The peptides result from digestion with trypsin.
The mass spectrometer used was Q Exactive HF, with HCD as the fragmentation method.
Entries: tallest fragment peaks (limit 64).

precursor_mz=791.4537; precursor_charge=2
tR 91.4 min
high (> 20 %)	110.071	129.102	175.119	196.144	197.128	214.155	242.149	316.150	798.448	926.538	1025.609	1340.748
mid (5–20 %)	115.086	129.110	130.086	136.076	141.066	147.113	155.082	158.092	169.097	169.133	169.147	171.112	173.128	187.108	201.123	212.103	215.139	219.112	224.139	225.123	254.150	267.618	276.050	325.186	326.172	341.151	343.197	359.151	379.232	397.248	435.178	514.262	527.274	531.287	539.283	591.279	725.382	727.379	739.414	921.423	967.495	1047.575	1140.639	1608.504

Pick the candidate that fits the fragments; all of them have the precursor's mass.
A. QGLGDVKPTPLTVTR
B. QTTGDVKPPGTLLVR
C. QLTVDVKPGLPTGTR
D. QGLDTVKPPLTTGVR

Result: C, QLTVDVKPGLPTGTR.

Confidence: 99%
Ion assignments: internal-PG (155.08); y1-NH3 (158.09); internal-GL (171.11); internal-TV-CO (173.13); y1 (175.12); internal-LT-H2O (197.13); internal-TV (201.12); a2 (214.16); internal-LT (215.14); b2-H2O (224.14); b2-NH3 (225.12); b2 (242.15); internal-TVD (316.15); b3-H2O (325.19); b3-NH3 (326.17); b3 (343.20); y5-NH3 (514.26); y5 (531.29); b5-H2O (539.28); y8 (798.45); y9 (926.54); y10 (1025.61); y11 (1140.64); y13 (1340.75)